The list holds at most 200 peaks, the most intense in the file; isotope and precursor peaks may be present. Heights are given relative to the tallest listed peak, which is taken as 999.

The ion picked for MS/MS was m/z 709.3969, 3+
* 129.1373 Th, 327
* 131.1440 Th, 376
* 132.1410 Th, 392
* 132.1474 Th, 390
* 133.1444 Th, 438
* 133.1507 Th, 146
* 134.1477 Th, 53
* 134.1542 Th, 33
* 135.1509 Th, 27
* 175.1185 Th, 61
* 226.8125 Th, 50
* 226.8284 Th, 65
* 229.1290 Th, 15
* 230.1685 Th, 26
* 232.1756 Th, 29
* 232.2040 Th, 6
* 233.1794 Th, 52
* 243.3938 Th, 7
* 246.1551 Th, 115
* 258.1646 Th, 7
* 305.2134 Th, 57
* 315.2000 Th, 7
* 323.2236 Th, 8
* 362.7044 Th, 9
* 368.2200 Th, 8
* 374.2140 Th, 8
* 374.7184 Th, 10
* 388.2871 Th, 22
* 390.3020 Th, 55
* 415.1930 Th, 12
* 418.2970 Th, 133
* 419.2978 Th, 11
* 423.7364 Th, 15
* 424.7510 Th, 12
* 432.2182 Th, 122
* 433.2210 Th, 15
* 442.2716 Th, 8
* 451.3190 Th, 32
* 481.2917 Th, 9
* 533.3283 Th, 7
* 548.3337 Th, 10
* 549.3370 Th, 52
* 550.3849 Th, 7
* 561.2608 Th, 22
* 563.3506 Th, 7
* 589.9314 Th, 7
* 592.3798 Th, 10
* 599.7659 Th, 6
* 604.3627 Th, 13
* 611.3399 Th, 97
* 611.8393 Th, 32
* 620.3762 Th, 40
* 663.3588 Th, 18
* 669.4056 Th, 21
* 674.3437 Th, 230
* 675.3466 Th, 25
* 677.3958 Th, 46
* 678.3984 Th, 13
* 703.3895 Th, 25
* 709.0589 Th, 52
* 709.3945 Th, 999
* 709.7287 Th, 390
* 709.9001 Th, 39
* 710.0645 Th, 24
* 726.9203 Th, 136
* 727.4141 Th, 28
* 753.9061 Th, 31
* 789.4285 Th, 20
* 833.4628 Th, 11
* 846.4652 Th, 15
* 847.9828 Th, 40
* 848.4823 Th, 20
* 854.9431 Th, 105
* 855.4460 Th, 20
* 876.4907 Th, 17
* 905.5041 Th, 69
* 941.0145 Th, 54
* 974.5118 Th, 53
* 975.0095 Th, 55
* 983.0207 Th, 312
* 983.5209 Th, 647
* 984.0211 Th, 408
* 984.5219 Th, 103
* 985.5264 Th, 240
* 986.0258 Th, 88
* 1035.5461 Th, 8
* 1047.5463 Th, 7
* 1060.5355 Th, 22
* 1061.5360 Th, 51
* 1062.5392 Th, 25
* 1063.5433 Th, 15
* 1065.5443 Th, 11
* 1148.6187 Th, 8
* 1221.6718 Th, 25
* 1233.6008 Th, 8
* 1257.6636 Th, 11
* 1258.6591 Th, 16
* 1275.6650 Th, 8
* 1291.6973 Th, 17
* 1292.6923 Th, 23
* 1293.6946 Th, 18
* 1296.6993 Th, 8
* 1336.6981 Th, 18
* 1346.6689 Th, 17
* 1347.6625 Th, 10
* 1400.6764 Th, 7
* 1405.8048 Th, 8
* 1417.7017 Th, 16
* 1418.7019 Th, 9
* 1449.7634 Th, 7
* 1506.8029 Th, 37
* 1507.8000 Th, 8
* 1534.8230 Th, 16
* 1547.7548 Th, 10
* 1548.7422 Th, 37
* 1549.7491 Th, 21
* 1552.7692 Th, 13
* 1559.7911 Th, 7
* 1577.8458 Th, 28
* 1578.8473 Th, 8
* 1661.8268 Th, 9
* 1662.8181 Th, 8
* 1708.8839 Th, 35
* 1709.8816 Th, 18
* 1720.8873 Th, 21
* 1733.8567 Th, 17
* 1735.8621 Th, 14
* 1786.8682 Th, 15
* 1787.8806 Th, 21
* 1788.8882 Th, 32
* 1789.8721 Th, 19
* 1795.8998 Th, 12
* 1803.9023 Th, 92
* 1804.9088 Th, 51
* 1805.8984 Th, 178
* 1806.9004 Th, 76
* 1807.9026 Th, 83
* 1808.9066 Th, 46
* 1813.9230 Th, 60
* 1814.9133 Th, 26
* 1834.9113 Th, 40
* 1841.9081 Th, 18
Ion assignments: 175.12 = y(1); 246.16 = y(2); 432.22 = y(4); 561.26 = y(5); 674.34 = y(6); 1221.67 = y(8); 611.34 = y(8)++; 1336.70 = y(9); 1506.80 = y(11); 753.91 = y(11)++; 1577.85 = y(12); 789.43 = y(12)++; 1708.88 = y(13); 854.94 = y(13)++; 418.30 = b(1); 549.34 = b(2); 620.38 = b(3); 677.40 = b(4); 905.50 = b(6); 669.41 = b(7)++; 726.92 = b(8)++; 847.98 = b(10)++; 876.49 = b(11)++; 941.01 = b(12)++; 229.13 = y(2)-NH3; 415.19 = y(4)-NH3; 390.30 = a(1); 592.38 = a(3); 703.39 = precursor-H2O+++; 709.39 = precursor+++; 663.36 = internal-DK[+304.2071]D; 305.21 = cleaved tag; 129.14 = reporter; 131.14 = reporter; 132.14 = reporter; 132.15 = reporter; 133.14 = reporter; 133.15 = reporter; 134.15 = reporter; 134.15 = reporter; 135.15 = reporter; 419.30 = b(1) isotope; 433.22 = y(4) isotope; 611.84 = y(8)++ isotope; 675.35 = y(6) isotope; 678.40 = b(4) isotope; 709.73 = precursor+++ isotope; 710.06 = precursor+++ 2nd isotope; 848.48 = b(10)++ isotope; 855.45 = y(13)++ isotope; 1507.80 = y(11) isotope; 1578.85 = y(12) isotope; 1709.88 = y(13) isotope
Potential peptides:
#1 [+304.2071]-IMAGIDK[+304.2071]DIEGEAR, 99%
Mods: a TMTpro tag on the N-terminus and a TMTpro tag on K7
Elemental formula: C79[13C]14H158N20[15N]4O29S
Error: -0.5 ppm
Intensity explained: 59%
Bonds covered: 13 of 13
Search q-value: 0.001
Measured neutral mass: 2125.169 Da

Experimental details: The proteins had been digested by trypsin. Run on Orbitrap Fusion Lumos.